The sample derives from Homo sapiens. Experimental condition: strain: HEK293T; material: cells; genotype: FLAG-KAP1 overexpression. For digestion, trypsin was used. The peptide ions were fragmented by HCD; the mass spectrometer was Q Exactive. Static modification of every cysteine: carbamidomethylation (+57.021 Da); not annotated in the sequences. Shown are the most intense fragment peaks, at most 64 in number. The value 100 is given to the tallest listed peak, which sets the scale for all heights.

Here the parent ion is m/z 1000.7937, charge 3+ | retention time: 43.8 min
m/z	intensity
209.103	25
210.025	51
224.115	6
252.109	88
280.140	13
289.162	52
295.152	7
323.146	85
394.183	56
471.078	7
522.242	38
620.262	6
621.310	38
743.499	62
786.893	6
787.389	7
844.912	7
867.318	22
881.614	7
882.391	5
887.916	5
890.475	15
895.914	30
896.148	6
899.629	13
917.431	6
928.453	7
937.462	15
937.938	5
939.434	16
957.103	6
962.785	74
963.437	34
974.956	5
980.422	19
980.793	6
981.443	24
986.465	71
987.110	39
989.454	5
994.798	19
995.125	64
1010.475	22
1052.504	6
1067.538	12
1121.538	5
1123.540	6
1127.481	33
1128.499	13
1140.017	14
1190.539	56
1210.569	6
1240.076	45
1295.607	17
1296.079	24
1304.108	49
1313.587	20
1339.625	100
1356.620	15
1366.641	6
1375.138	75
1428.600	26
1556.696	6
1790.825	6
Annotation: y2 +NR (289.162), y5 +SED (620.262), y7 +SC (867.318), y8 +L (980.422), y9 +F (1127.481), y11 +SV (1313.587), y12 +D (1428.600), y13 +K (1556.696), y15 +PH (1790.825), y15(2+) (895.914), y16(2+) +S (939.434), y17(2+) +A (974.956), y18(2+) +A (1010.475), y20(2+) +CV (1140.017), y21(2+) +T (1190.539), y22(2+) +V (1240.076), y23(2+) +Q (1304.108), y24(2+) +A (1339.625), y25(2+) +A (1375.138), y26(3+) +H (962.785), b2 +(+43.01)-AH (252.109), b3 +A (323.146), b4 +A (394.183), b5 +Q (522.242), b6 +V (621.310), b8 +TC (882.391), b9 +V (981.443), b10 +A (1052.504), b11 +A (1123.540), b12 +S (1210.569), b15(2+) +PHK (786.893), b17(2+) +DS (887.916), b18(2+) +V (937.462), b20(2+) +FL (1067.538), b25(2+) (1356.620), y23-17(2+) (1295.607), y25-17(2+) (1366.641), b9-18 (963.437), b18-18(2+) (928.453), a2 (224.115), a3 (295.152), parent-18(3+) (994.798), parent-17(3+) (995.125), int(HA) (209.103), int(HAA) (280.140), b15(2+)+i (787.389)
Candidate sequences:
- (+43.01)-AHAAQVTCVAASPHKDSVFLSCSEDNR (prob. 85%)
- other (prob. 15%)
PTMs: carbamylation on the N-terminus
Chemical formula: C123H194N40O44S2
Calculated monoisotopic mass: 2999.3614 Da
Precursor error: -0.7 ppm
Cleavages seen: 21 of 26
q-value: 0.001
Measured neutral mass: 2999.359 Da
Order taken from the database: P13-H14, S21-C22, S23-D25, N26-R27